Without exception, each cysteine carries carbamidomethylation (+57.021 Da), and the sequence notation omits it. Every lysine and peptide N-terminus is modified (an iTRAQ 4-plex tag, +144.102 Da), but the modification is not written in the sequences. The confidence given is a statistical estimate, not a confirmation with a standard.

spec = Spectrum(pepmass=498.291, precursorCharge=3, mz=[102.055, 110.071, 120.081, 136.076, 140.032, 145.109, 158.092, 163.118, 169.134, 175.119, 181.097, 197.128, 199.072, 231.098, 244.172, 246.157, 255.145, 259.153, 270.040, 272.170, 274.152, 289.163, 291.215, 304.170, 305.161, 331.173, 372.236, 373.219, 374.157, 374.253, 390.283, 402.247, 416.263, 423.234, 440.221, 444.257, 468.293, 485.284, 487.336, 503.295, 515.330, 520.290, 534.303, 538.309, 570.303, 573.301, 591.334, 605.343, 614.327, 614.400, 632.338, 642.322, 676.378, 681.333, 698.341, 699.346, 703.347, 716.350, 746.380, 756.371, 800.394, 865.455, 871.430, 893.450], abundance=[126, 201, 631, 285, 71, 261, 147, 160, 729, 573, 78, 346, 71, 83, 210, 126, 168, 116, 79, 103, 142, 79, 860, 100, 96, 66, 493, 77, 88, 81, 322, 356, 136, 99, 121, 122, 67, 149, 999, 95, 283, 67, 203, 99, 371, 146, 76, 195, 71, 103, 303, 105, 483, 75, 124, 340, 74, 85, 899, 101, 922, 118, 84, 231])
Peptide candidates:
  GSITENFIPVK: 0.99
Modifications: only the fixed ones
Calculated monoisotopic mass: 1491.8541 Da
Share of listed intensity explained: 39%
Bonds covered: 9 of 10
Protein: Calcium-binding and spermatid-specific protein 1 (Cabs1, Q8C633)
Residues: 107-117
Species: Mus musculus
Precursor neutral mass: 1491.851 Da
Residues the ladder does not order: G1-S2
Ions assigned:
m/z 102.055: imm. E
m/z 120.081: imm. F
m/z 145.109: intact tag
m/z 244.172: y3++
m/z 289.163: b2
m/z 291.215: y1
m/z 390.283: y2
m/z 402.247: b3
m/z 485.284: b4-H2O
m/z 487.336: y3
m/z 503.295: b4
m/z 614.327: b5-H2O
m/z 632.338: b5
m/z 746.380: b6
m/z 865.455: a7
m/z 893.450: b7

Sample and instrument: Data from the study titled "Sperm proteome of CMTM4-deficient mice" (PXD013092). Sample from Mus musculus. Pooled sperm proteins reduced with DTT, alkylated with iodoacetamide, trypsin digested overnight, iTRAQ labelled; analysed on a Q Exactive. Experimental condition: material: sperm; itraq mix: Cmtm4 knockout and wild type. Cleaved with trypsin. Spectra were acquired on Q Exactive.